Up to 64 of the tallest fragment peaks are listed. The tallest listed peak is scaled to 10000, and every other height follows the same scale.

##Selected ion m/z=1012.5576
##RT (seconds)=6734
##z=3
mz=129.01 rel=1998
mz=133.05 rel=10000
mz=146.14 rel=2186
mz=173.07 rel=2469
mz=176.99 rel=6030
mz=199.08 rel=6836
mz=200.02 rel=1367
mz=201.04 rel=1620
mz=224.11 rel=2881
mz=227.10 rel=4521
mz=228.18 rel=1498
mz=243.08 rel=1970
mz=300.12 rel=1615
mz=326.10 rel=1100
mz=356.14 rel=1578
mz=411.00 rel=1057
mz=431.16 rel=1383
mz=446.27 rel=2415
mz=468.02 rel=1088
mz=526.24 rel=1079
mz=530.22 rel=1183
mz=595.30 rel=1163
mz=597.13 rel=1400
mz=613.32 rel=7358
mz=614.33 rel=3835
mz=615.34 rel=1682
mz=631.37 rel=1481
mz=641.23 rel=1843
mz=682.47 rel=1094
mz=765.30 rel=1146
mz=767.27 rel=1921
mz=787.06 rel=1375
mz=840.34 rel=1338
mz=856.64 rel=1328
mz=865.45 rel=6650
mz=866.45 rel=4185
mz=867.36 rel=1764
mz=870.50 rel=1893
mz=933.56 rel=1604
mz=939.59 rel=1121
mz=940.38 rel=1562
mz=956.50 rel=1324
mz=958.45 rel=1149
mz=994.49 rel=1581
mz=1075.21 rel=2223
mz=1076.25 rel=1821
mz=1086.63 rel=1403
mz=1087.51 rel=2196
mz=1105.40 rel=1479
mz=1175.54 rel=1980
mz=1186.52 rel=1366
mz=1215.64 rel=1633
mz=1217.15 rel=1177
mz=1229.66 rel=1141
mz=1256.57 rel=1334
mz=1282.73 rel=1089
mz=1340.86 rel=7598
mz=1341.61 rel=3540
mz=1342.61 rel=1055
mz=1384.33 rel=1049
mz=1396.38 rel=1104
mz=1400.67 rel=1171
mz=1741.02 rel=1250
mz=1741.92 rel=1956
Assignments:
956.50 → y7
1087.51 → y8
1186.52 → y9
1400.67 → y11
1741.02 → y14
1340.86 → y23^2
227.10 → b2
356.14 → b3
1229.66 → b22^2
939.59 → y7-NH3
1396.38 → y24-H2O^2
199.08 → a2
Ranking:
1. LLEPSDMVLLAIPDKLTVMTYLYQIR [fairly high, 90%]
PTMs: none
Chemical formula: C140H231N31O39S2
Calculated monoisotopic mass: 3034.6487 Da
Precursor error: +0.8 ppm
Intensity explained: 22%
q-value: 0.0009
Source protein: EH domain-binding protein 1 (Ehbp1, Q69ZW3)
Order taken from the database: P4-I12, P13-K15, L16-T17, T20-L22, Y23-R26

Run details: This one is from Mus musculus. Recorded for this sample: strain: Swiss; material: brain synaptic membrane fraction; time: postnatal day 15; extract: co-immunoprecipitation, on-bead tryptic digest. Proteins were digested with trypsin. Run on Orbitrap Fusion, fragmented with HCD. Fragment masses are of low resolution, good to about 0.5 m/z.